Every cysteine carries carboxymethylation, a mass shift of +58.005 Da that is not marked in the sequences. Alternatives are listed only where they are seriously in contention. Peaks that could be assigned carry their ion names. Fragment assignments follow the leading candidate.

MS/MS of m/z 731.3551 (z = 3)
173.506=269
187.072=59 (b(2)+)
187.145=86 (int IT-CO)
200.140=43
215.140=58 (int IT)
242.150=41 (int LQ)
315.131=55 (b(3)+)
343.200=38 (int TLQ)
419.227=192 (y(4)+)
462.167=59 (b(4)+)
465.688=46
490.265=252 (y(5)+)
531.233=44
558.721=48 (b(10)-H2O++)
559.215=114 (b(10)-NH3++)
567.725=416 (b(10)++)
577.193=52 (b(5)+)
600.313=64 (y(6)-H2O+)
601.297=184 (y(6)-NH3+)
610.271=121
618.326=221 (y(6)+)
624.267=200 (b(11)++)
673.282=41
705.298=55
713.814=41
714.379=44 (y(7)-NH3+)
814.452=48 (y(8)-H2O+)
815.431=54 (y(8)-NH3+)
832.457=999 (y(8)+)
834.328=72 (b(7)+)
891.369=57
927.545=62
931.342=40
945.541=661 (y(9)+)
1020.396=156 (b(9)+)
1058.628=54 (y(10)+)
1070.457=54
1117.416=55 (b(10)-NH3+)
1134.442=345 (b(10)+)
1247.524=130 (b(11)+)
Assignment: ADQM[Oxidation]DKEGENIITLQAGTNK (0.99)
Chemical formula: C89H150N26O36S | Precursor error: +0.4 ppm | Share of listed intensity explained: 84% | Protein's organism: Mytilus edulis | Neutral mass: 2191.043 Da | Residues whose order the peaks leave open: A1-D2, K6-E7, G8-E9, T13-L14, G17-K20

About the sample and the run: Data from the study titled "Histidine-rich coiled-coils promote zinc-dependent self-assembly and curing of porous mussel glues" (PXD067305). The sample was prepared from Mytilus edulis. Digestion enzyme: trypsin. Run on Orbitrap Fusion.